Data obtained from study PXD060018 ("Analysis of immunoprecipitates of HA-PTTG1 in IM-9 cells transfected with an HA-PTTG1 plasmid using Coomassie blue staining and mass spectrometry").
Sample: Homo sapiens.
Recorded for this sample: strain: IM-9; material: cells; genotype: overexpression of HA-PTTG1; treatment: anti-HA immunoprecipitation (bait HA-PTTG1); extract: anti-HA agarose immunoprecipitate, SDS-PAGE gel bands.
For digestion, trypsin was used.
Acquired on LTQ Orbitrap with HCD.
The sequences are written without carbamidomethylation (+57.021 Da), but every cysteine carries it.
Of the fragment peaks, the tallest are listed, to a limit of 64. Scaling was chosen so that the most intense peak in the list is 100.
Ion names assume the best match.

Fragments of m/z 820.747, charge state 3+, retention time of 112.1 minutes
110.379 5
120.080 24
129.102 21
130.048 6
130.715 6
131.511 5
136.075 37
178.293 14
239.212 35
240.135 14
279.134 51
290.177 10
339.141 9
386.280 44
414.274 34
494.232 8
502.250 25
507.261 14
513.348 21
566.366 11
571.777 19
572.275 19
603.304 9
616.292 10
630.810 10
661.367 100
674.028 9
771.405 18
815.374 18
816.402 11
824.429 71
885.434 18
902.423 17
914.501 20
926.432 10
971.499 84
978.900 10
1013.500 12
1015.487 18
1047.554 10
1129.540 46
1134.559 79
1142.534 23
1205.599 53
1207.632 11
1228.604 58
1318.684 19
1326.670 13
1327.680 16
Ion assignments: y(5) (661.367), y(6) (824.429), y(7) (971.499), y(8) (1134.559), y(9) (1205.599), y(9)^2+ (603.304), y(10) (1318.684), b(7) (771.405), b(9) (1013.500), b(9)^2+ (507.261), b(10) (1142.534), b(10)^2+ (571.777), b(12) (1326.670), b(2)-H2O (240.135), immonium F (120.080), immonium Y (136.075), b(10)^2+ M+1 (572.275), b(12) M+1 (1327.680)
Proposed sequence: KEPM(ox)IGVNQELAYFYPELFR, more likely than not; KEP(ox)MIGVNQELAYFYPELFR, less likely